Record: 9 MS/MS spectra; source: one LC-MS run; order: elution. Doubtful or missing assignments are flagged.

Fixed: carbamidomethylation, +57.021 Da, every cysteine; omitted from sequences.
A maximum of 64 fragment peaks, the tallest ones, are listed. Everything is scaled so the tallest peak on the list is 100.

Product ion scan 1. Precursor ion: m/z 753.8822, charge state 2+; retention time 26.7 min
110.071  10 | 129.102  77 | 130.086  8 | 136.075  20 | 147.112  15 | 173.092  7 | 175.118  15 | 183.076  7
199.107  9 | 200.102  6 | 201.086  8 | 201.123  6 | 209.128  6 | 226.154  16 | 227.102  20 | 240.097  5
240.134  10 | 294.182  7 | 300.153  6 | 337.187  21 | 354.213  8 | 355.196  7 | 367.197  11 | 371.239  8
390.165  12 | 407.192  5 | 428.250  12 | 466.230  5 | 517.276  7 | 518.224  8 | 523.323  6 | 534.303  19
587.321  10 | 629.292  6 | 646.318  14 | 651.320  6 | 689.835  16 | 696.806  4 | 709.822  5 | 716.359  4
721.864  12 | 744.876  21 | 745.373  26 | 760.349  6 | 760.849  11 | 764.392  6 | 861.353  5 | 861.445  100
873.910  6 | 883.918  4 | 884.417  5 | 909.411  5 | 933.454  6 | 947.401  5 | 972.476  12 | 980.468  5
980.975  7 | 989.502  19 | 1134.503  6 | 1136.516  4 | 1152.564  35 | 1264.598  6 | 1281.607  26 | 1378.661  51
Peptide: unknown

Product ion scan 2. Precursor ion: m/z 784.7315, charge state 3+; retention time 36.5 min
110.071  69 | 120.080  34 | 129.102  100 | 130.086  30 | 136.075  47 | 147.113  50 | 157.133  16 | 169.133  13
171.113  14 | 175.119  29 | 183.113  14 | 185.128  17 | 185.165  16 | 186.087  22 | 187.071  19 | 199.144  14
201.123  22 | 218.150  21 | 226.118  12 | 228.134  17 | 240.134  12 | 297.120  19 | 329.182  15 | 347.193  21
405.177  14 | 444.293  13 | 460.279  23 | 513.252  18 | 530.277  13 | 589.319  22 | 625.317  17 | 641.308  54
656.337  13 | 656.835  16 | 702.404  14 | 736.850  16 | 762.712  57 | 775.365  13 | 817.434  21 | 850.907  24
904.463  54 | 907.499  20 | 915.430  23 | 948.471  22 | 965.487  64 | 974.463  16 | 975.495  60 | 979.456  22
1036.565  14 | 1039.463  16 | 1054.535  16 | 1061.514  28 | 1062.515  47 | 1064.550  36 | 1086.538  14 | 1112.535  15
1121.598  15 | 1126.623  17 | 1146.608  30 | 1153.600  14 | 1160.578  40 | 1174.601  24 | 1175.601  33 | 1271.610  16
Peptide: VM[+31.9898]IHQPLGGVQGQASDIEIEAK (fairly confident)
Share of listed intensity explained: 56% | Protein: ATP-dependent Clp protease proteolytic subunit (clpP, A0A2M8M9X5)
Annotated peaks:
129.10	y1-H2O
110.07	imm H
965.49	b9
975.50	y9
904.46	y8
641.31	b5
147.11	y1
1160.58	y11
1064.55	b10
1175.60	b11-H2O M+1
130.09	y1-NH3
1174.60	b11-H2O
460.28	y4
589.32	y5
201.12	y2-NH3
186.09	internal-QG
347.19	y3
817.43	y7
218.15	y2
513.25	b4
625.32	b12++
228.13	internal-VQ
1271.61	y12-NH3
329.18	y3-H2O
702.40	y6
1086.54	y10-NH3
171.11	internal-LG
1036.57	a10
226.12	internal-QP

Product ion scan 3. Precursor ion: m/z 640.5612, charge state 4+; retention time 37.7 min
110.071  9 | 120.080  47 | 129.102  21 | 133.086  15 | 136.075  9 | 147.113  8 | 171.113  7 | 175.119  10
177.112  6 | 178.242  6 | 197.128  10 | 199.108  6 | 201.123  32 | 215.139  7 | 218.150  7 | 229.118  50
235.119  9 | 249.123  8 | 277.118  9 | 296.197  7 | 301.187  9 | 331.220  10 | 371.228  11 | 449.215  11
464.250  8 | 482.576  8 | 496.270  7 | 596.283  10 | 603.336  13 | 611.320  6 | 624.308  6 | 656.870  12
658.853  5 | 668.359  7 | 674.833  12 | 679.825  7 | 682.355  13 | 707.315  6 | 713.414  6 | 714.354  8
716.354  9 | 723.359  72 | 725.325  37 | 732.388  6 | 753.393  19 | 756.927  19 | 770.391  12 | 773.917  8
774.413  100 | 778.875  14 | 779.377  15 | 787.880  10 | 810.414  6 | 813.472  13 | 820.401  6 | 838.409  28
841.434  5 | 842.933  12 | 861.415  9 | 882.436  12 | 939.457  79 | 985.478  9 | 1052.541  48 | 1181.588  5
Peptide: HPDVFELFEPTE[+14.0157]DEKKEQEAK (doubtful); alternatively HPDVFELFEPTEDE[+14.0157]KKEQEAK (doubtful); alternatively HPDVFELFEPTED[+14.0157]EKKEQEAK (doubtful)
Too few site-determining ions to place the modification firmly.
Protein: Succinate--CoA ligase [ADP-forming] subunit beta (sucC, A0A1P8JJ18)
Annotated peaks for the leading candidate:
723.36	y12++
120.08	imm F
725.33	b6
201.12	y2-NH3
838.41	b7
129.10	y1-H2O
779.38	y13-H2O++ M+1
778.88	y13-H2O++
674.83	y11++
449.22	b4
596.28	b5
787.88	y13++
235.12	b2
110.07	imm H
861.42	y14++
985.48	b8
147.11	y1
714.35	y12-H2O++
482.58	y12+++
218.15	y2
707.32	b6-H2O
732.39	y6
624.31	y10++
810.41	a7
820.40	b7-H2O

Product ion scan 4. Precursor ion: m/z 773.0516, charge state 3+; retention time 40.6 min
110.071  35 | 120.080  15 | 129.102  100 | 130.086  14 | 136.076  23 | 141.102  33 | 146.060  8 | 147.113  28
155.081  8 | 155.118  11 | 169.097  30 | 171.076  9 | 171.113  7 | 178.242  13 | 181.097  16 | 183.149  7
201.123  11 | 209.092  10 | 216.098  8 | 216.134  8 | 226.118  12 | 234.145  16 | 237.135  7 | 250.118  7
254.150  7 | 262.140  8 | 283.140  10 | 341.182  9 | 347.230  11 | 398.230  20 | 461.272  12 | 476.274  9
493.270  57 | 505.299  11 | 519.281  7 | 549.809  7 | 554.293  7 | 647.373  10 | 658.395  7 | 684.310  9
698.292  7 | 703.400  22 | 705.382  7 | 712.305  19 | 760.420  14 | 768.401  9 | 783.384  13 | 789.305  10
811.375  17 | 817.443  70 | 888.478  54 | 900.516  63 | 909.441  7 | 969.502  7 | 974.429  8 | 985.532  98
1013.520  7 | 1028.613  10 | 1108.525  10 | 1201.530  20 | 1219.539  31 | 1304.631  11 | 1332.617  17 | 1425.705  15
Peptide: IDAGW[+31.9898]HVYSTGLPAGGPTSASIK (leaning)
Annotated peaks:
129.10	y1-H2O
985.53	y11
817.44	y9
493.27	y11++
888.48	y10
110.07	imm H
141.10	internal-PA-CO
1219.54	b11
169.10	internal-PA
147.11	y1
136.08	imm Y
703.40	y7
1201.53	b11-H2O
712.31	b6
811.38	b7
1332.62	b12
130.09	y1-NH3
760.42	y8
783.38	a7
226.12	internal-PAG
347.23	y3
1304.63	a12
201.12	a2
505.30	y5
283.14	internal-PAGG
684.31	a6
974.43	b8
155.08	internal-GP
237.14	internal-HV
171.11	internal-GL
549.81	y12++

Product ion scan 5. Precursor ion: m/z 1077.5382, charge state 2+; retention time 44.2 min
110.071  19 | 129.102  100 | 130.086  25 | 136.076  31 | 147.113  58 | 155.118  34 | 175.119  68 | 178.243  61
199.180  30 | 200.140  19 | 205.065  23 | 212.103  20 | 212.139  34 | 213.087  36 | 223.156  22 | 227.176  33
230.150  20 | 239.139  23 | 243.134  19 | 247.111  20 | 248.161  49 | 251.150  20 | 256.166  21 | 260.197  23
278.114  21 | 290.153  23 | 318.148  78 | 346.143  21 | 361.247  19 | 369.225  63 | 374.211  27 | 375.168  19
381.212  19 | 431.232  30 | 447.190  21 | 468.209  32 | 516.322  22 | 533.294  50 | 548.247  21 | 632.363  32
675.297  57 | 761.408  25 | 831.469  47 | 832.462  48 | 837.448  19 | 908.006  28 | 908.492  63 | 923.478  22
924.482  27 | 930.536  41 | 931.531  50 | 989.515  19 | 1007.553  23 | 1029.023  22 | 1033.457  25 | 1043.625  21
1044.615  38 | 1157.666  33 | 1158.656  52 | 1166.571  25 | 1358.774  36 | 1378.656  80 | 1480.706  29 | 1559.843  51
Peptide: GTGTKDDPFN[+0.9840]IVAAQNYITK (tentative); alternatively GTGTKDDPFNIVAAQNYITK via the M+1 peak (doubtful)
Either deamidation, or the instrument picked a heavier isotope.
Annotated peaks for the leading candidate:
129.10	y1-H2O
908.49	y8
147.11	y1
675.30	b7
248.16	y2
136.08	imm Y
130.09	y1-NH3
1007.55	y9
230.15	y2-H2O
837.45	y7
361.25	y3

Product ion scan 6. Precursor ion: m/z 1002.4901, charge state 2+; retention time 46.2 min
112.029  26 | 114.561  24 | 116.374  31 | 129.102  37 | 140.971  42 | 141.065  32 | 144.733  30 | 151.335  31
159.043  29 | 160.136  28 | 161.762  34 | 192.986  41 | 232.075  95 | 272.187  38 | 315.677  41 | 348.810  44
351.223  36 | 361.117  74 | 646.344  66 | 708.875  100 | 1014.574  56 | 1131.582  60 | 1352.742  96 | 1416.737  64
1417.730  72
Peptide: no peptide assigned

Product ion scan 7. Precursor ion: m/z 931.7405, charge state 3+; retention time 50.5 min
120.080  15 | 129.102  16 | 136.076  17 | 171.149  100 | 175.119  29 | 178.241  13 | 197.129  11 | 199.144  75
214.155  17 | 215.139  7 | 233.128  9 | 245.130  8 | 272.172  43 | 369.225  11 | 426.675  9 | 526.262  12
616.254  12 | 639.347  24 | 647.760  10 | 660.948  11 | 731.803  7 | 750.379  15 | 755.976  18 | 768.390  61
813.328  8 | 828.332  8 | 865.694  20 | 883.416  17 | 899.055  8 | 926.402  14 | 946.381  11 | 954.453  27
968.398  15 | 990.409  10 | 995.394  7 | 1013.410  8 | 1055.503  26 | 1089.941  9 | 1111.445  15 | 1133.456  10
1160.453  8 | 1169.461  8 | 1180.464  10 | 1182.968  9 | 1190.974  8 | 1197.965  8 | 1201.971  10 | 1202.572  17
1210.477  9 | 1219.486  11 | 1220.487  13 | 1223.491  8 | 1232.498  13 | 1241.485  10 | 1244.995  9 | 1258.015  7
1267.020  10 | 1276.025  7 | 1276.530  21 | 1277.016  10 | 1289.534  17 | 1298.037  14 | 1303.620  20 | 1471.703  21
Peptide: VVLTDGNDFYCPATFTADEISYTR, carrying a potassium ion in place of a proton (+37.956 Da) at an undetermined site (fairly confident)
Annotated peaks:
171.15	a2
199.14	b2
768.39	y6
175.12	y1
954.45	y8
1055.50	y9
639.35	y5
1471.70	y13
1303.62	y11
865.69	y22+++
136.08	imm Y
883.42	y7
1289.53	y22-NH3++
1202.57	y10
750.38	y6-H2O
120.08	imm F
1298.04	y22++
1232.50	y21-H2O++
526.26	y4
197.13	internal-LT-H2O
1133.46	y19++
1241.49	y21++
1190.97	y20++
215.14	internal-LT

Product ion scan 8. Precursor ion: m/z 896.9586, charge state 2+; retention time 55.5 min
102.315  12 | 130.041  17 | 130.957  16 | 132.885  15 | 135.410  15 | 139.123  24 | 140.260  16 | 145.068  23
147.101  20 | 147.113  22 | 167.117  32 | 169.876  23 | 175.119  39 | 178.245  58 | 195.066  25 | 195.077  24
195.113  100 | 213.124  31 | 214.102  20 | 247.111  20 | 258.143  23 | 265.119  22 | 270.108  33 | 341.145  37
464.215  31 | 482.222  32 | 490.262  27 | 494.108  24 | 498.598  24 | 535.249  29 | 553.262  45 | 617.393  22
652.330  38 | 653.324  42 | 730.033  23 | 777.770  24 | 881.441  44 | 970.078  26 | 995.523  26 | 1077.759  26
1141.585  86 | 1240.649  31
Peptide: [+42.0106]-LGPGDAVFIDIYGASQK (fairly confident)
Share of listed intensity explained: 51%
Annotated peaks:
195.11	b2-H2O
1141.59	y10
553.26	b6
881.44	y8
653.32	y6
652.33	b7
341.15	internal-PGDA
270.11	internal-PGD
482.22	b5
1240.65	y11
213.12	b2
464.22	b5-H2O
535.25	b6-H2O
490.26	y5
258.14	y2-NH3
147.11	y1

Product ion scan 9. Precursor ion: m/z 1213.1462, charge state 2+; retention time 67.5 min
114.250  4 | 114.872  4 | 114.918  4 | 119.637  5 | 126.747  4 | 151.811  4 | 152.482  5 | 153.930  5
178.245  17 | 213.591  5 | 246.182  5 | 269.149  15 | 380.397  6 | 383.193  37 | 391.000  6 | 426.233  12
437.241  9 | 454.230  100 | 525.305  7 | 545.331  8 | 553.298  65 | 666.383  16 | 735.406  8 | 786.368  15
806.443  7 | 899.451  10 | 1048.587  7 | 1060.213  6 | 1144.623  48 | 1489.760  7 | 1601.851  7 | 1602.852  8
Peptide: [+26.0157]-IENAVLSALENTPPELYADIVK (tentative)
Annotated peaks:
454.23	b4
553.30	b5
1144.62	y10
383.19	b3
666.38	b6
269.15	b2
426.23	a4
437.24	internal-PPEL
735.41	b7-H2O
545.33	y5
1602.85	y14 M+1
1601.85	y14
525.31	a5
806.44	b8-H2O
246.18	y2

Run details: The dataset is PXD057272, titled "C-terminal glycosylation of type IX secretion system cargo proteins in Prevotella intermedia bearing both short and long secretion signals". Origin (species): Prevotella intermedia ATCC 25611 = DSM 20706. Sample details: strain: ATCC 25611; medium: brain-heart infusion and tryptic soy broth with hemin, vitamin K and cysteine; time: 24 h growth. Proteolysis: trypsin. MS instrument: Orbitrap Fusion Lumos.